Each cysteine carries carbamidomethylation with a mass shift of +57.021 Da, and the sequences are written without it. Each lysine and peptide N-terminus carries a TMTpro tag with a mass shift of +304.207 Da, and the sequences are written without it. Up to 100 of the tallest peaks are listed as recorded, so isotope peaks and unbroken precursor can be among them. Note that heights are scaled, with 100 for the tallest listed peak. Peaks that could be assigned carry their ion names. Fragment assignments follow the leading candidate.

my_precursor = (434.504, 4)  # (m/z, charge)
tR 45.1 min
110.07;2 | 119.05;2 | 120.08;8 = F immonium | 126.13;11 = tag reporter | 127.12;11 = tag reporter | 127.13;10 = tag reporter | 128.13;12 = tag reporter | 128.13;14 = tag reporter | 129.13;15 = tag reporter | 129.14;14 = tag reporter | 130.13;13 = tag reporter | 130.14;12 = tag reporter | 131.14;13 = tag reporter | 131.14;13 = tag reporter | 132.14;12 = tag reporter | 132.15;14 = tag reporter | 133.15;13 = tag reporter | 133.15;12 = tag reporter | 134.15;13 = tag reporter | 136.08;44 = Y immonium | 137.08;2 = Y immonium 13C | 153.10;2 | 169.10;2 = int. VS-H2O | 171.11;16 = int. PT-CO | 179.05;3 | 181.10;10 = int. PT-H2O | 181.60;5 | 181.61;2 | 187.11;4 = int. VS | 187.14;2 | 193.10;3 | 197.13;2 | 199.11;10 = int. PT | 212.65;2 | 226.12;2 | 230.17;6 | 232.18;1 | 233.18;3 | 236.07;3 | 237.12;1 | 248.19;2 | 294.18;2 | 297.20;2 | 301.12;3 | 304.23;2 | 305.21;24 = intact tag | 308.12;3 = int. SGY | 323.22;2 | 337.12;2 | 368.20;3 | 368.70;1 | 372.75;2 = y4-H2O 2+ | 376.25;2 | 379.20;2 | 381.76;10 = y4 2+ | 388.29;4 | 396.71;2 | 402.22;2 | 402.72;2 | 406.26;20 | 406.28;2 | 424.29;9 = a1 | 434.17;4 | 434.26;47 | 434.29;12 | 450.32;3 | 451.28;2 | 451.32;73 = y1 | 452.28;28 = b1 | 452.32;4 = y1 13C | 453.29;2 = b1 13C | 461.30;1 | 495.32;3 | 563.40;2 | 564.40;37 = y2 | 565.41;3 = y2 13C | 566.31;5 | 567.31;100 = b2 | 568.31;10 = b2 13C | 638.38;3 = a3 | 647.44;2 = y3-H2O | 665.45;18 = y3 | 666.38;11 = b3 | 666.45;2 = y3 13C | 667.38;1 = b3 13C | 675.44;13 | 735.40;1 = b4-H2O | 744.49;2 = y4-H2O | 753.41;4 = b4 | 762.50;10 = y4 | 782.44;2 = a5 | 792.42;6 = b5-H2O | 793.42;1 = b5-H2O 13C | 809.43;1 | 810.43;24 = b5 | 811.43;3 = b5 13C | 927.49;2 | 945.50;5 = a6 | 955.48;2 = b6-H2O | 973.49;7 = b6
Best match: FDVSGYPTIK (low, 50%); FDVSGYPTLK (low, 50%)
Mass alone cannot separate the I and L versions.
Measured neutral mass: 1733.987 Da

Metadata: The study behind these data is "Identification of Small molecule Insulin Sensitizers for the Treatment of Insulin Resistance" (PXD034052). Sample organism: Mus musculus. Reduction, alkylation, SP3 cleanup, trypsin/Lys-C digestion, TMTpro-16plex labelling, pooling, basic pH reverse-phase fractionation (24 fractions, 12 analysed), stage-tip desalting, LC-MS/MS on Orbitrap Eclipse. The sample: multiplex: pooled TMTpro-16plex channels of mixed experimental conditions. The peptides result from digestion with trypsin. The measurements used Orbitrap Eclipse as the mass spectrometer and HCD for fragmentation.